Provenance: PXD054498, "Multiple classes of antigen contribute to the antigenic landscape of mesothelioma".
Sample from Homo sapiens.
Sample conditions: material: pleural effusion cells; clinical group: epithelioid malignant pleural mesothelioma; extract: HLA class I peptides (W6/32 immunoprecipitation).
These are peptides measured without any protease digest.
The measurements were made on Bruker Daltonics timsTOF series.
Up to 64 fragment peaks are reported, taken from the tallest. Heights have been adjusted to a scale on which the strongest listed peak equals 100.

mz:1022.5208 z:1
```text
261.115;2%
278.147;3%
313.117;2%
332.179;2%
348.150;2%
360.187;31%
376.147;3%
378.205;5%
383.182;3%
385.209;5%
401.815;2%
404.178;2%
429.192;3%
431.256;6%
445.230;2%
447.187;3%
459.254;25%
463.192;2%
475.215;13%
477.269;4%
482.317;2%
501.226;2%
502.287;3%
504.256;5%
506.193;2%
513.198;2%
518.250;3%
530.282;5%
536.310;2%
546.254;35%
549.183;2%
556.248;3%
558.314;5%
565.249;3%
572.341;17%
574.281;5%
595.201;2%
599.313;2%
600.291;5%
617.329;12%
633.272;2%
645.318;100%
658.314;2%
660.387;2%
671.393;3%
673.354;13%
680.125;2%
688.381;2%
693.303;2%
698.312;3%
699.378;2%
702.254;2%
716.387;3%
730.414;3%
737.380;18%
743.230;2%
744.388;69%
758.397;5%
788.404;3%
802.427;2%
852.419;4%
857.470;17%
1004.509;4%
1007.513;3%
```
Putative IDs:
  VADPYVVIM[Oxidation] | 99%
Mods: oxidation on M9; Molecular formula: C47H75N9O14S; Theoretical neutral mass: 1021.5154 Da; Precursor error: -1.9 ppm; Share of listed intensity explained: 74%; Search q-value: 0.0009; Organism: Homo sapiens; Observed mass: 1021.514 Da
Assignments:
ion	m/z
y3 +VIM[Oxidation]	378.205
y4 +V	477.269
y6 +PY	737.380
y7 +D	852.419
b4	383.182
b5 +Y	546.254
b6 +V	645.318
b7 +V	744.388
b8 +I	857.470
y3-H2O	360.187
y4-H2O	459.254
y7-CH4SO	788.404
a5	518.250
a6	617.329
a7	716.387
precursor-H2O	1004.509
internal DPY	376.147
internal ADPY	447.187
internal DPYV	475.215
internal PYVVI	572.341